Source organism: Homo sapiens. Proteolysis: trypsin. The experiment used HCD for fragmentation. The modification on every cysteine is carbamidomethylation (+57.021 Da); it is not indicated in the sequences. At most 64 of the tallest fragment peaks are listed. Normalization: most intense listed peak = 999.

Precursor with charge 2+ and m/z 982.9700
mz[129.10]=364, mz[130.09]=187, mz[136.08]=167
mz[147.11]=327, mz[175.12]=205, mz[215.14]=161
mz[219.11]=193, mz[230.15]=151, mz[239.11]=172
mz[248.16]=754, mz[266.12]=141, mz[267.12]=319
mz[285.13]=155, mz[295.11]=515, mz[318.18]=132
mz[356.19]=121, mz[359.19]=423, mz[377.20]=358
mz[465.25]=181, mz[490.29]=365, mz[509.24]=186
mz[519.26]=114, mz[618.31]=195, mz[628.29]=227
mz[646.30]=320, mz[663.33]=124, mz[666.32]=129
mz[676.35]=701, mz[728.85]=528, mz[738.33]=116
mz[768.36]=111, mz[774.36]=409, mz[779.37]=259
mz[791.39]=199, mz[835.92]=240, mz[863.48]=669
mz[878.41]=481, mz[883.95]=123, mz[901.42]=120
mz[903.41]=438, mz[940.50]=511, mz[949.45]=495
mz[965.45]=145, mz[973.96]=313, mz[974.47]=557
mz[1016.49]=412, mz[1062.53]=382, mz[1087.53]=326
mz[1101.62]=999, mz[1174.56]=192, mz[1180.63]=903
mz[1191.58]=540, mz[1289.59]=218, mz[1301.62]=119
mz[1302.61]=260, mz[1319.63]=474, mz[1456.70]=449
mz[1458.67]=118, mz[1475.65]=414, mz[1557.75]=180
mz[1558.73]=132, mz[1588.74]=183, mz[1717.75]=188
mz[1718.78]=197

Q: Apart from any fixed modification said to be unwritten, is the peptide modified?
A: No, there is none to report.

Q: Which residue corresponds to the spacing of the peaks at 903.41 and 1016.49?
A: The separation is 113.08, consistent with leucine or isoleucine (L/I) at residue mass 113.08.

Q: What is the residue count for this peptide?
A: Its length is 17 residues.

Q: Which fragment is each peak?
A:
- 147.11: y1
- 248.16: y2
- 377.20: y3
- 490.29: y4
- 676.35: y6
- 791.39: y7
- 878.41: y8
- 949.45: y9
- 1062.53: y10
- 1191.58: y11
- 1319.63: y12
- 1456.70: y13
- 728.85: y13^2+
- 1557.75: y14
- 779.37: y14^2+
- 835.92: y15^2+
- 295.11: b2
- 509.24: b4
- 646.30: b5
- 774.36: b6
- 903.41: b7
- 1016.49: b8
- 1087.53: b9
- 1174.56: b10
- 1289.59: b11
- 1475.65: b13
- 738.33: b13^2+
- 1588.74: b14
- 129.10: y1-H2O
- 130.09: y1-NH3
- 230.15: y2-H2O
- 359.19: y3-H2O
- 1301.62: y12-H2O
- 1302.61: y12-NH3
- 628.29: b5-H2O
- 267.12: a2
- 618.31: a5
- 973.96: parent-H2O^2+
- 215.14: internal LT
- 239.11: internal TH
- 266.12: internal HQ
- 136.08: Imm-Y
- 974.47: parent-H2O^2+ iso1

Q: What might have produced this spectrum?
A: YMLTHQELASDGEIETK [almost certain]

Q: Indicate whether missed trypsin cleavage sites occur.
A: No missed sites.